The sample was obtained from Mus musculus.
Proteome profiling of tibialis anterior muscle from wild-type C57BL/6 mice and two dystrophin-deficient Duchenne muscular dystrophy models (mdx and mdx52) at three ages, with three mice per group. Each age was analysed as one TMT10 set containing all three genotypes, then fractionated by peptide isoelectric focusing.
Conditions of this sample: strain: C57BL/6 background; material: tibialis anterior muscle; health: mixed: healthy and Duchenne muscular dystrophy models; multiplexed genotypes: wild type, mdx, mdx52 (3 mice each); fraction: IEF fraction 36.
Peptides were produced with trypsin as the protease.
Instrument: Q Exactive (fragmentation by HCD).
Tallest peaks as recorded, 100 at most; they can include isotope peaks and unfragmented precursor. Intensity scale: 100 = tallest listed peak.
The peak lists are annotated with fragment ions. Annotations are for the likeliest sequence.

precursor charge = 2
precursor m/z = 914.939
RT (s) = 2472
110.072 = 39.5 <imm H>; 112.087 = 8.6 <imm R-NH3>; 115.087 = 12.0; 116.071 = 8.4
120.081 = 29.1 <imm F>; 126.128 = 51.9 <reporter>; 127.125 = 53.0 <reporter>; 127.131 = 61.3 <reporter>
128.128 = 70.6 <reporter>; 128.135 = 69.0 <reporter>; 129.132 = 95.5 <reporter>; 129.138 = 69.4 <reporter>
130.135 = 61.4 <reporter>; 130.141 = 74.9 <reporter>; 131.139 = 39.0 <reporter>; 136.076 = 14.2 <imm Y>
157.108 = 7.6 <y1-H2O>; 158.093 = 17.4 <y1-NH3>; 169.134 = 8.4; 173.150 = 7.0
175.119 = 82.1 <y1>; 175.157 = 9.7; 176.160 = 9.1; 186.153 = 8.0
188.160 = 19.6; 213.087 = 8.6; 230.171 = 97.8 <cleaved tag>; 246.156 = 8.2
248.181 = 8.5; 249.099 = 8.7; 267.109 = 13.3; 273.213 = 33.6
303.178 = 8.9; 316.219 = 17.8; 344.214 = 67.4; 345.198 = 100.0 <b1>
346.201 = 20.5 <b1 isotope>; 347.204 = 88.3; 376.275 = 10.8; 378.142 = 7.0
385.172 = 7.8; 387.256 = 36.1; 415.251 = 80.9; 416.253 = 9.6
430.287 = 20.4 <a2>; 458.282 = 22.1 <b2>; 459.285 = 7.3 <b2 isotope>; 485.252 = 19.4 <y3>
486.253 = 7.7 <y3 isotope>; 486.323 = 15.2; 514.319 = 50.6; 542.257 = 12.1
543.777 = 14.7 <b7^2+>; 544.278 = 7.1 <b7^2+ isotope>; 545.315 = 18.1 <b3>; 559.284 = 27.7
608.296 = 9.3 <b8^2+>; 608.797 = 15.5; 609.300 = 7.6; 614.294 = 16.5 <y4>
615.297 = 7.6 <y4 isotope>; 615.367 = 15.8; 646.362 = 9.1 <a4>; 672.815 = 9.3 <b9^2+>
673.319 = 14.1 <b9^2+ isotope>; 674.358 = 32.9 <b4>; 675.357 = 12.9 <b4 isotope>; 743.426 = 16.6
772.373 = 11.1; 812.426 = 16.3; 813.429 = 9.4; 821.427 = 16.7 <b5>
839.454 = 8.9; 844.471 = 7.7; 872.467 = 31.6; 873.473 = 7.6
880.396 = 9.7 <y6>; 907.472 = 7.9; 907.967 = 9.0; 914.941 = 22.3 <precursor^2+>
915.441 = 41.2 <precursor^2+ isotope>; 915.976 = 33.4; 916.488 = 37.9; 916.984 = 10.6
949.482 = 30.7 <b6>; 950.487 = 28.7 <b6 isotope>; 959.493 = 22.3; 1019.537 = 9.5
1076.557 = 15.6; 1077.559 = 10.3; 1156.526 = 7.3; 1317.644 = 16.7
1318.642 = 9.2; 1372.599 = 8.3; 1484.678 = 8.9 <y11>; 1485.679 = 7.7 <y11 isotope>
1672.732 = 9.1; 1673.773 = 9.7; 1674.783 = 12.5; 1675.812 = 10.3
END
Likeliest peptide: [TMT6plex]-DISEFQHEEFYR (very high, 99%)
Mods: a TMT 6/10/11-plex tag on the N-terminus
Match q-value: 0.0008
Source protein: Heat shock protein 75 kDa, mitochondrial (Trap1, Q9CQN1)
Protein positions: 307-318
Measured neutral mass: 1827.863 Da
Stretches of unproven order: F10-Y11